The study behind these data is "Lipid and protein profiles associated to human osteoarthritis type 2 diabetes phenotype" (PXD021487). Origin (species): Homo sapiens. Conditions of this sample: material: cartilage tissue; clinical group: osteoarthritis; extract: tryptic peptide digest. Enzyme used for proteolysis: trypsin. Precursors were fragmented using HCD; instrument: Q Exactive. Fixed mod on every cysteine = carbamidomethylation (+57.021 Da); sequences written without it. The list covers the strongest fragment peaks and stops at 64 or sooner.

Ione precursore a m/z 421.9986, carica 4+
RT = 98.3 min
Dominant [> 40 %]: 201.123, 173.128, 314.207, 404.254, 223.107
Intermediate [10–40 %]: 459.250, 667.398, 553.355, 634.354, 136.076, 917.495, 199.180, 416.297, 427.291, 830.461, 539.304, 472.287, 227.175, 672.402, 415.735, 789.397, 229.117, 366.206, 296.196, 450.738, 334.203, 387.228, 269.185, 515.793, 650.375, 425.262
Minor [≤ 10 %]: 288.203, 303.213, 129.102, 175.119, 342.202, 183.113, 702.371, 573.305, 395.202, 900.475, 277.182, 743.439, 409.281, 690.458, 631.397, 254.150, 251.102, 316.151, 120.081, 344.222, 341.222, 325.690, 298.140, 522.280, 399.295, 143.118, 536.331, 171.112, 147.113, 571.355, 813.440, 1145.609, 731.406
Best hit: SLILLDLSYNHLRK 99%
Modifications: none | Theoretical neutral mass: 1683.9672 Da | Bond coverage: 12 of 13 | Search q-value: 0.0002 | Protein: Fibromodulin (FMOD, Q06828) | Residues whose order the peaks leave open: S1-L2
Assignments: [(129.102, "y1-H2O"), (136.076, "immonium Y"), (147.113, "y1"), (173.128, "a2"), (183.113, "b2-H2O"), (199.180, "internal-LI-CO"), (201.123, "b2"), (223.107, "internal-SY-CO"), (227.175, "internal-LI"), (229.117, "internal-LD"), (251.102, "internal-SY"), (277.182, "y4^2+"), (296.196, "b3-H2O"), (298.140, "internal-DLS-H2O"), (303.213, "y2"), (314.207, "b3"), (316.151, "internal-DLS"), (325.690, "y5-NH3^2+"), (334.203, "y5^2+"), (342.202, "internal-LLD"), (399.295, "a4"), (409.281, "b4-H2O"), (415.735, "y6^2+"), (416.297, "y3"), (427.291, "b4"), (450.738, "y7-NH3^2+"), (459.250, "y7^2+"), (515.793, "y8^2+"), (536.331, "y4-NH3"), (553.355, "y4"), (573.305, "y9^2+"), (650.375, "y5-NH3"), (667.398, "y5"), (813.440, "y6-NH3"), (830.461, "y6"), (900.475, "y7-NH3"), (917.495, "y7"), (1145.609, "y9")]